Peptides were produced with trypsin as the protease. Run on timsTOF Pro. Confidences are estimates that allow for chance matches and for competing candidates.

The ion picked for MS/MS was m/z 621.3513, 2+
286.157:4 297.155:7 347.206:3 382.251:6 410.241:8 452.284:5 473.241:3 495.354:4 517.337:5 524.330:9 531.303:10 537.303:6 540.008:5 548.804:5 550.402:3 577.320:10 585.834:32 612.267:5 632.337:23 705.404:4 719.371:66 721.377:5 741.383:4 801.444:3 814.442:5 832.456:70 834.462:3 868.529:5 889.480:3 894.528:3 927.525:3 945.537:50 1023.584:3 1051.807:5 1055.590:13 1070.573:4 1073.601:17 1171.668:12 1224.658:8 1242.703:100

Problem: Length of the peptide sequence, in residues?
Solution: It has 11 residues.

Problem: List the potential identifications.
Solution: APQLLSTVEQR - 99%

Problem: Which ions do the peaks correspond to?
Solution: b3+ at 297.155; b4+ at 410.241; y9++ at 537.303; y10-NH3++ at 577.320; y10++ at 585.834; y5+ at 632.337; y6+ at 719.371; y7-H2O+ at 814.442; y7+ at 832.456; y8-H2O+ at 927.525; y8+ at 945.537; y9-H2O+ at 1055.590; y9+ at 1073.601

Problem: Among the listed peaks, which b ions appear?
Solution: b3 and b4.

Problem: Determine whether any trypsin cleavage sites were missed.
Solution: Missed sites: 0.

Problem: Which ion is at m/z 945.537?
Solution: Ion: y8+. m/z: 945.537. Corresponds to the last 8 residues (LLSTVEQR), charge 1+.

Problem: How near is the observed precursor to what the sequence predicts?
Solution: The calculated m/z is 621.3461, so the error is +8.4 ppm.